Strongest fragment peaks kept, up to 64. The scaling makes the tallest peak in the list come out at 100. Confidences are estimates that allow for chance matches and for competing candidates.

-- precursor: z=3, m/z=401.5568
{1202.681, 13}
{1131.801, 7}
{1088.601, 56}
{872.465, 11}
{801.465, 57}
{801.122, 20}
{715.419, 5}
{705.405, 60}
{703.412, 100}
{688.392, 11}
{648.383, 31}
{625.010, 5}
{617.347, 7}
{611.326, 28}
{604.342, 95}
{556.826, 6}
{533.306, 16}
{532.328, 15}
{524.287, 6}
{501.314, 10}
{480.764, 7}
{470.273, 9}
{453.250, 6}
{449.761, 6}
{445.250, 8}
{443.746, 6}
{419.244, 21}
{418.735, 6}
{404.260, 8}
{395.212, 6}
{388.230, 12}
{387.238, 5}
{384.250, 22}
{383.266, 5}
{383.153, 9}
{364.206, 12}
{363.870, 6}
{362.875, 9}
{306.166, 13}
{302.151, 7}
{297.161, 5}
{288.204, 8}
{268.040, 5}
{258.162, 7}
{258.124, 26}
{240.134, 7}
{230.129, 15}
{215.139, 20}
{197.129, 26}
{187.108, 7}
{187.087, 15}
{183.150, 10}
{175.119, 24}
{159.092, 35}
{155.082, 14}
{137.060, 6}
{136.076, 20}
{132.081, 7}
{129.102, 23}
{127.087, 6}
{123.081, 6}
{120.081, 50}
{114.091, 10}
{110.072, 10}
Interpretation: ELAWVAETKR
Probability: 99%
Other contenders: n/a
Mass error: +2.5 ppm | Bond coverage: 7 of 9 | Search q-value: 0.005 | Order not fixed by the main ion series: E1-L2, T8-K9
Fragment matches: 175.12 y1, 404.26 y3, 533.31 y4, 604.34 y5, 703.41 y6, 445.25 y7^2+, 480.76 y8^2+, 387.24 y3-17, 872.47 y7-17, 215.14 a2, 159.09 Imm-W

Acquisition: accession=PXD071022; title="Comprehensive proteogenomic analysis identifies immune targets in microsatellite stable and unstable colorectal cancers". In terms of species, the sample is from Homo sapiens. Sample details: material: primary tumor tissue (colon); clinical group: colorectal adenocarcinoma; extract: HLA class I peptides (W6/32 immunoprecipitation). Keep in mind that nobody digested this sample with a protease before measuring it. The experiment used Orbitrap Ascend as its mass spectrometer.